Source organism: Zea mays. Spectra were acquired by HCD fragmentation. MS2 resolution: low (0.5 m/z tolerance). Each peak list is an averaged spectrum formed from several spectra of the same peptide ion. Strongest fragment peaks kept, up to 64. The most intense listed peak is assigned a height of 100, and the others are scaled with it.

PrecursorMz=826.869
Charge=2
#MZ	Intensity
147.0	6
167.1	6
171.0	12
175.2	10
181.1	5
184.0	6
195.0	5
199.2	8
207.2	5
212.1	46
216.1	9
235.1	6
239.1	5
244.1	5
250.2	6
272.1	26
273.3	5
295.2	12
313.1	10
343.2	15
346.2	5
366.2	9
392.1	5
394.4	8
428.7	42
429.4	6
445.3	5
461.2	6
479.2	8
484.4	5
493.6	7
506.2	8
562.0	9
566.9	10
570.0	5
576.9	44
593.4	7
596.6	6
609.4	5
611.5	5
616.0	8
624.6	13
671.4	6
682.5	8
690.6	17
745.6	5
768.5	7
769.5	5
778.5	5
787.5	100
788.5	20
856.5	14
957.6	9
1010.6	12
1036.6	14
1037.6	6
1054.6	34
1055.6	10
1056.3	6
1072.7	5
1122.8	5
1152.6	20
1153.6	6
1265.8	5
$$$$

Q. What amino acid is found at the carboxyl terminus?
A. Arginine, i.e. R.

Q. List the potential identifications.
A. TSTPNPTS[+79.9663]PPSYAPR, probability 98%

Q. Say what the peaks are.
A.
- 171.0: b2-18
- 175.2: y1
- 272.1: y2 or b3-18
- 343.2: y3
- 394.4: y7^2
- 428.7: y8-98^2
- 484.4: b5-17
- 506.2: y4
- 576.9: y10^2
- 593.4: y5
- 671.4: a7
- 682.5: b7-17 or y12^2
- 690.6: y6
- 768.5: b8-98
- 787.5: y7
- 788.5: y7+i
- 856.5: y8-98
- 957.6: y9-98
- 1054.6: y10-98
- 1152.6: y10
- 1153.6: y10+i
- 1265.8: y12-98

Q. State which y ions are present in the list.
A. y1, y3, y4, y5, y6, y7 and y10.

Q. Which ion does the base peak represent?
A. That's y7 at m/z 787.5, in other words the last 7 residues (PPSYAPR), charge 1+.

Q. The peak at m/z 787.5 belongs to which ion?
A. The peak at m/z 787.5 belongs to y7, i.e. the last 7 residues (PPSYAPR), charge 1+.